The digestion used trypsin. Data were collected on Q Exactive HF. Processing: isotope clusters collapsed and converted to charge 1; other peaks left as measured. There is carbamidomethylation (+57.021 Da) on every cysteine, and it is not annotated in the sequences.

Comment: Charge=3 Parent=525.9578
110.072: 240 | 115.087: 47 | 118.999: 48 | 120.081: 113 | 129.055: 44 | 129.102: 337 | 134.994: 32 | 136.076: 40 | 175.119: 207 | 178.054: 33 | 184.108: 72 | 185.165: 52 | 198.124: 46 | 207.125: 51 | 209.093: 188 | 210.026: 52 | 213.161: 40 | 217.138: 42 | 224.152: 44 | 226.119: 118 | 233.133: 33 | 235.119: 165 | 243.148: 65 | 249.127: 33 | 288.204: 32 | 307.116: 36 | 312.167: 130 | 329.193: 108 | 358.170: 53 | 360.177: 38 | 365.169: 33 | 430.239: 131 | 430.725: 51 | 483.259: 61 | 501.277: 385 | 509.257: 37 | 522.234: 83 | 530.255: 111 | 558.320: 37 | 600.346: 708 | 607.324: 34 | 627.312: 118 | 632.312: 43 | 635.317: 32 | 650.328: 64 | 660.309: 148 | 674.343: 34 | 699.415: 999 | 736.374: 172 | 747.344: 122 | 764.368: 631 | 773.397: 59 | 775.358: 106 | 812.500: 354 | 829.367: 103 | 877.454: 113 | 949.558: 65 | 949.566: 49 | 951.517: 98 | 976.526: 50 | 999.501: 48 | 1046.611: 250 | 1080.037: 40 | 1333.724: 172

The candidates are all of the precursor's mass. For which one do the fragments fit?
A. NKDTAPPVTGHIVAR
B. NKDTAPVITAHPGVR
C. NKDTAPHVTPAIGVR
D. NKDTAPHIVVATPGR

NKDTAPHIVVATPGR, labeled D. b and y ion matches: 8 for A, 8 for B, 10 for C and 17 for D.

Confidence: 0.99
Labelled peaks: 175.12: y1, 329.19: y3, 430.24: y4, 501.28: y5, 600.35: y6, 699.42: y7, 812.50: y8, 949.56: y9, 1046.61: y10, 1333.72: y13, 243.15: b2, 358.17: b3, 530.26: b5, 627.31: b6, 764.37: b7, 877.45: b8, 976.53: b9, 312.17: y3-NH3, 226.12: b2-NH3, 747.34: b7-NH3, 736.37: a7, 185.17: int. IV-CO, 207.13: int. PH-CO, 213.16: int. IV, 235.12: int. PH, 110.07: H immonium